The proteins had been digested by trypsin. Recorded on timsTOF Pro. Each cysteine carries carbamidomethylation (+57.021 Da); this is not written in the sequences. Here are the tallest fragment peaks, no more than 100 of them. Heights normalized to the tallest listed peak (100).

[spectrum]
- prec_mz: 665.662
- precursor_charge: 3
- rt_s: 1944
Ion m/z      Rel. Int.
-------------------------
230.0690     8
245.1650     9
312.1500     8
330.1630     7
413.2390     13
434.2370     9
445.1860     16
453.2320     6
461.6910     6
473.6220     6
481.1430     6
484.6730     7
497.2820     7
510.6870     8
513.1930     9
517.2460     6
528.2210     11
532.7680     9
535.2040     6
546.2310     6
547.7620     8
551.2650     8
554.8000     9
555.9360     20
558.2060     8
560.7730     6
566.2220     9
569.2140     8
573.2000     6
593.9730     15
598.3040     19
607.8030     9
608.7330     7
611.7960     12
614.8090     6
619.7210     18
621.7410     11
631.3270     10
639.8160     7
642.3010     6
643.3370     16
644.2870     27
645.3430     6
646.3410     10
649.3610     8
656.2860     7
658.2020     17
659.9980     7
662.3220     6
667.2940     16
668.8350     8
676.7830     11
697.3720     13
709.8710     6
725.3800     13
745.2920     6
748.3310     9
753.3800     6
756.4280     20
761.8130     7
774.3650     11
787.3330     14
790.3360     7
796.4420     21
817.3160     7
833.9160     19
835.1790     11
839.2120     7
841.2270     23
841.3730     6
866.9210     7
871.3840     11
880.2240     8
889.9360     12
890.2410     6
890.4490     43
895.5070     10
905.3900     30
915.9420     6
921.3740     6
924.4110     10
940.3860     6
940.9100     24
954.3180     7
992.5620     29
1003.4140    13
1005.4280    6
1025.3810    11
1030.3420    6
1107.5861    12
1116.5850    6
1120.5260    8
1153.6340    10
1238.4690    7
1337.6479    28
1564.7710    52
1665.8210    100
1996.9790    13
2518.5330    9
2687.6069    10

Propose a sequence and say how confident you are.
1. TDITDLNDDPVVVWQHK, 99%

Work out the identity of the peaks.
312.1500: b3-H2O, 330.1630: b3, 445.1860: int(DITD), 528.2210: b5-H2O, 546.2310: b5, 551.2650: int(VWQH), 598.3040: y4, 668.8350: y11++, 697.3720: y5, 725.3800: y12++, 774.3650: y13-NH3++, 796.4420: y6, 895.5070: y7, 992.5620: y8, 1003.4140: b9, 1107.5861: y9, 1564.7710: y13, 1665.8210: y14

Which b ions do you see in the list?
b3, b5 and b9.

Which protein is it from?
Acyl-CoA desaturase (PDIGIT_LOCUS10246, A0A9W4UMW0), residues 182 to 198.

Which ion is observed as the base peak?
At m/z 1665.8210: y14, corresponding to the last 14 residues (TDLNDDPVVVWQHK), charge 1+.

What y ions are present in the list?
y4, y5, y6, y7, y8, y9, y11, y12, y13 and y14.